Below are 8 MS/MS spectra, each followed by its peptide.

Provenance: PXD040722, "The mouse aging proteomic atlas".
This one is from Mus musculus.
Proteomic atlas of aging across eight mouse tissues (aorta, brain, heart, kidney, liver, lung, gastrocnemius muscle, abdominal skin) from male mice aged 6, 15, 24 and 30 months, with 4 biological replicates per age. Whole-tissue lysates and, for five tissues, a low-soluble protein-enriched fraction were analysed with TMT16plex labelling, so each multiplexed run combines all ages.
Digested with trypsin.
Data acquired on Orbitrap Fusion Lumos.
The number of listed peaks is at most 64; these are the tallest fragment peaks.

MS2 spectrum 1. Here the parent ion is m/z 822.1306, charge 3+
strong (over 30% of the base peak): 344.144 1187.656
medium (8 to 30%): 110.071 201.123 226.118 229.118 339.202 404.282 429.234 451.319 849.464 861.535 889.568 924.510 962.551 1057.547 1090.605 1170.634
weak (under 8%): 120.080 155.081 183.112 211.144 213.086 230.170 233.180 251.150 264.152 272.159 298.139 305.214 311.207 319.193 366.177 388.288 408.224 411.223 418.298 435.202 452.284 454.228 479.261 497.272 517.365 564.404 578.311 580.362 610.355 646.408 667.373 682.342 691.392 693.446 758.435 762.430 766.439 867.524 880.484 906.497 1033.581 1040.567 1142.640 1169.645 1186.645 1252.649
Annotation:
y1 +K[TMTpro]: 451.32
y2 +E: 580.36
y3 +L: 693.45
y5 +PA: 861.54
b1 +[TMTpro]-V: 404.28
b2 +L: 517.37
b3 +E: 646.41
b6 +FGW[Trp->Kynurenin]: 1040.57
b8 +PD: 1252.65
H immonium: 110.07
F immonium: 120.08
tag ion: 305.21
Peptide candidates:
#1 [TMTpro]-VLEFGW[Trp->Kynurenin]PDLHTPALEK[TMTpro] | 0.85
Formula: C103[13C]14H180N22[15N]4O31; Neutral mass: 2463.370 Da; Stretches of unproven order: F4-W6, P7-D8, L9-T11, P12-A13

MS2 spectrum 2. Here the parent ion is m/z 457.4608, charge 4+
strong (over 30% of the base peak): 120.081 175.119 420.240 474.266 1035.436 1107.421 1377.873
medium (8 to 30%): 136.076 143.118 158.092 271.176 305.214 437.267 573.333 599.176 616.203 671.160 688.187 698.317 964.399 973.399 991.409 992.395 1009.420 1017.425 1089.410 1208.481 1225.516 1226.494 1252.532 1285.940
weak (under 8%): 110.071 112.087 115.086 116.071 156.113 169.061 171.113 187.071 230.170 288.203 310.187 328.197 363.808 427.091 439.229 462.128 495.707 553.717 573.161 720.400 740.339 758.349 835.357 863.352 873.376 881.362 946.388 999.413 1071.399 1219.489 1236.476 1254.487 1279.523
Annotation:
y1 +R: 175.12
y2 +L: 288.20
y4 +EG: 474.27
y5 +V: 573.33
y6 +F: 720.40
y11: 1279.52
b1 +[TMTpro]-D: 420.24
b6: 992.40
b7 +D: 1107.42
b8 +F: 1254.49
y1-NH3: 158.09
y2-NH3: 271.18
y3-NH3: 328.20
b7-H2O: 1089.41
b8-H2O: 1236.48
a6: 964.40
a8: 1226.49
internal GL-CO: 143.12
internal EG-H2O: 169.06
internal GL: 171.11
internal EG: 187.07
R-NH3 immonium: 112.09
F immonium: 120.08
Y immonium: 136.08
tag ion: 305.21
Peptide candidates:
#1 [TMTpro]-DQGGYEDFVEGLR plus a calcium ion in place of two protons (+37.947 Da), site not determined | 0.90
Neutral mass: 1825.814 Da

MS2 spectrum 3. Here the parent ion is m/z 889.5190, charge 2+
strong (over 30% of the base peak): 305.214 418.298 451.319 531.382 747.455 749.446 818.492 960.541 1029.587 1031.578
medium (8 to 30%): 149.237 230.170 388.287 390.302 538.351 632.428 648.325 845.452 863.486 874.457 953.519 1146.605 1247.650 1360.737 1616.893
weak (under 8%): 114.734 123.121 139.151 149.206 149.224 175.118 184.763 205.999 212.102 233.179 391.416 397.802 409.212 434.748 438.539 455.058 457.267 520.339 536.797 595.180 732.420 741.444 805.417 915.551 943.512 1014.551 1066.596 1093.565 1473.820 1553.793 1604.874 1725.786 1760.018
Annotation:
y1 +K[TMTpro]: 451.32
y2 +S: 538.35
y4 +PN: 749.45
y5 +N: 863.49
y6 +P: 960.54
y7 +A: 1031.58
y8 +D: 1146.61
y9 +T: 1247.65
y10 +L: 1360.74
b1 +[TMTpro]-L: 418.30
b2 +L: 531.38
b3 +T: 632.43
b4 +D: 747.46
b5 +A: 818.49
b6 +P: 915.55
b7 +N: 1029.59
y2-H2O: 520.34
y4-NH3: 732.42
y6-NH3: 943.51
y7-NH3: 1014.55
a1: 390.30
internal PN: 212.10
tag ion: 305.21
Peptide candidates:
#1 [TMTpro]-LLTDAPNPNSK[TMTpro] | 0.99
Formula: C66[13C]14H134N16[15N]4O24; Neutral mass: 1777.023 Da; Peptide ends: one end was not made by the enzyme; Stretches of unproven order: P8-N9

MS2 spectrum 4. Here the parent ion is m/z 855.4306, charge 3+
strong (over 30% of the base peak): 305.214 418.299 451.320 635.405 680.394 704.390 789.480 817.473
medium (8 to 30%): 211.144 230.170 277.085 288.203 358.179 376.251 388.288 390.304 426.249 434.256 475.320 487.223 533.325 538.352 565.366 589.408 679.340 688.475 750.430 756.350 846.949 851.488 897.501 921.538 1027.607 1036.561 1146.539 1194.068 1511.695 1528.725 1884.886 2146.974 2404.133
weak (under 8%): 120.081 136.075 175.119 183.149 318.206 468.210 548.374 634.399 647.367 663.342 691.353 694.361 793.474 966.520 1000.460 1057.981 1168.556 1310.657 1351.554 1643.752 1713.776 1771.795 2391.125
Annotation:
y1 +K[TMTpro]: 451.32
y4 +ERD: 851.49
y4++: 426.25
y5 +D: 966.52
y8 +SQE: 1310.66
y9 +W[Dioxidation]: 1528.73
y10 +D: 1643.75
y11 +Q: 1771.80
y12 +L: 1884.89
y13++ +D: 1000.46
y14 +F: 2146.97
b1 +[TMTpro]-I: 418.30
b2 +F: 565.37
b3 +D: 680.39
b4 +L: 793.47
b5 +Q: 921.54
b6 +D: 1036.56
b11: 1713.78
y9-NH3: 1511.70
y9-NH3++: 756.35
a1: 390.30
F immonium: 120.08
tag ion: 305.21
Peptide candidates:
#1 [TMTpro]-IFDLQDW[Dioxidation]SQEDERDK[TMTpro] | 0.90
Formula: C99[13C]14H172N24[15N]4O39; Neutral mass: 2563.270 Da; Stretches of unproven order: S8-E10, E12-D14

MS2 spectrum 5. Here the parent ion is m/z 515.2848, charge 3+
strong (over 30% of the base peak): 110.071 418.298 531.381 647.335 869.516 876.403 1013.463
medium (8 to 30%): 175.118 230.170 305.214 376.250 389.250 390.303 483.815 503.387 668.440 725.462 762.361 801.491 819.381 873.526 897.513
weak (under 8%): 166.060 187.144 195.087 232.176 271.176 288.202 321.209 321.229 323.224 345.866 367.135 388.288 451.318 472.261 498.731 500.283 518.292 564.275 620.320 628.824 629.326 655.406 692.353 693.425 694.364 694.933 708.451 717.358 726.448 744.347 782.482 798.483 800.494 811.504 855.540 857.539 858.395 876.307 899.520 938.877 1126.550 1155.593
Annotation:
y1 +R: 175.12
y2 +L: 288.20
y3 +T: 389.25
y4 +E: 518.29
y5 +E: 647.34
y6 +N[Deamidated]: 762.36
y7 +G: 819.38
y8 +G: 876.40
y9 +H: 1013.46
y10 +I: 1126.55
b1 +[TMTpro]-L: 418.30
b2 +I: 531.38
b3 +H: 668.44
b4 +G: 725.46
b5 +G: 782.48
b6 +N[Deamidated]: 897.51
b8 +EE: 1155.59
b9++ +T: 628.82
y2-NH3: 271.18
y4-H2O: 500.28
y5-H2O: 629.33
y6-H2O: 744.35
y8-H2O: 858.40
a1: 390.30
a2: 503.39
a6: 869.52
internal HG: 195.09
internal HGGN[Deamidated]: 367.14
H immonium: 110.07
tag ion: 305.21
Peptide candidates:
#1 [TMTpro]-LIHGGN[Deamidated]EETLR | 0.99
Formula: C60[13C]7H111N17[15N]2O22; Neutral mass: 1542.833 Da; Stretches of unproven order: none

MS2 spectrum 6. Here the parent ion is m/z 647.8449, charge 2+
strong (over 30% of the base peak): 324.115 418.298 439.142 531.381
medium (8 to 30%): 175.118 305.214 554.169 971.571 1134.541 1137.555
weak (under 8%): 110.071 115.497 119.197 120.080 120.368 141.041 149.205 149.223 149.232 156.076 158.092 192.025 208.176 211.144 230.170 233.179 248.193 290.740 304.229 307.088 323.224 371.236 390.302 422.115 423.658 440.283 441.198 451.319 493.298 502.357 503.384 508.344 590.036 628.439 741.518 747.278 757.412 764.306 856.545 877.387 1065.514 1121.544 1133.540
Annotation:
y1 +R: 175.12
y2 +C[+45.9877]: 324.12
y3 +D: 439.14
y4 +N[+0.9840]: 554.17
y6 +PL: 764.31
y7 +L: 877.39
b1 +[+304.2071]-L: 418.30
b2 +L: 531.38
b3 +P: 628.44
b4 +L: 741.52
b5 +N[+0.9840]: 856.55
b6 +D: 971.57
y1-NH3: 158.09
y2-NH3: 307.09
y3-NH3: 422.12
y6-NH3: 747.28
a1: 390.30
a2: 503.38
internal LP: 211.14
internal PLN[+0.9840]D: 441.20
tag ion: 305.21
Peptide candidates:
#1 [+304.2071]-LLPLN[+0.9840]DC[+45.9877]R | 0.90
Neutral mass: 1293.675 Da

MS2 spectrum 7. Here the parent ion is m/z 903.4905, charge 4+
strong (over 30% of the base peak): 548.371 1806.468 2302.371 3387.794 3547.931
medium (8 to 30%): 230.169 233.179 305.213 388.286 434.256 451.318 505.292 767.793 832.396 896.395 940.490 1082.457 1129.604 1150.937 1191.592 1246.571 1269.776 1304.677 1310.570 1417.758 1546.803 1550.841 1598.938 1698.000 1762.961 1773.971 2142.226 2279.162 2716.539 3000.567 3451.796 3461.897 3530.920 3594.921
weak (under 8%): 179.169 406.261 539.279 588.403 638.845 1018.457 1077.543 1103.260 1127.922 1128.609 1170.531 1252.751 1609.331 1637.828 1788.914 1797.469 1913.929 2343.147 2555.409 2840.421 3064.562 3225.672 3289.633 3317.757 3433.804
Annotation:
y1 +K[TMTpro]: 451.32
y2 +P: 548.37
y5 +W[Dioxidation]AK[TMTpro]: 1269.78
y8 +TLD: 1598.94
y9 +V: 1698.00
y12+++ +GNK[TMTpro]: 767.79
b1 +[TMTpro]-E: 434.26
b2 +A: 505.29
b5 +M[Oxidation]ED: 896.40
b7 +GE: 1082.46
b9 +ID: 1310.57
b12 +GNK[TMTpro]: 1913.93
y5-NH3: 1252.75
b5-CH4SO: 832.40
b7-CH4SO: 1018.46
b9-CH4SO: 1246.57
a1: 406.26
tag ion: 305.21
Peptide candidates:
#1 [TMTpro]-EAM[Oxidation]EDGEIDGNK[TMTpro]VTLDW[Dioxidation]AK[TMTpro]PK[TMTpro] | 0.85
Formula: C133[13C]28H260N30[15N]8O51S; Neutral mass: 3609.933 Da; Stretches of unproven order: M3-D5, G6-E7, I8-D9, G10-K12, T14-D16, W17-K19

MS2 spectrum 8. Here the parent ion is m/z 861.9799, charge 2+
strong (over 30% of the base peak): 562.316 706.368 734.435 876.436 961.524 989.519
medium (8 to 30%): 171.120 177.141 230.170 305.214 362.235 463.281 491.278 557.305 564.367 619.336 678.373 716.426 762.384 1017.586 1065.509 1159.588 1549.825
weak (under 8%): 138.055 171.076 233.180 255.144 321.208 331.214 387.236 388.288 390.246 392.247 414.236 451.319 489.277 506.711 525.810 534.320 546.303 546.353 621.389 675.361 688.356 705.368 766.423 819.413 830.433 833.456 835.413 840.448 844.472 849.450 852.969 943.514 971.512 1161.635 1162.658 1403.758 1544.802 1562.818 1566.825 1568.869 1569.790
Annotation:
y1 +K[TMTpro]: 451.32
y2 +P[Oxidation]: 564.37
y3 +G: 621.39
y4 +P[Oxidation]: 734.44
y7 +P[Oxidation]GI: 1017.59
y9 +GS: 1161.64
b1 +[TMTpro]-G: 362.24
b2 +E: 491.28
b3 +A: 562.32
b4 +G: 619.34
b5 +S: 706.37
b6 +P[Oxidation]: 819.41
b7 +G: 876.44
b8 +I: 989.52
b10 +P[Oxidation]G: 1159.59
y2-H2O: 546.35
y4-H2O: 716.43
b5-H2O: 688.36
b8-H2O: 971.51
a2: 463.28
a3: 534.32
a5: 678.37
a8: 961.52
precursor-H2O++: 852.97
internal P[Oxidation]G: 171.08
tag ion: 305.21
Peptide candidates:
#1 [TMTpro]-GEAGSP[Oxidation]GIP[Oxidation]GP[Oxidation]K[TMTpro] | 0.90
Formula: C62[13C]14H125N15[15N]4O25; Neutral mass: 1721.945 Da; Stretches of unproven order: none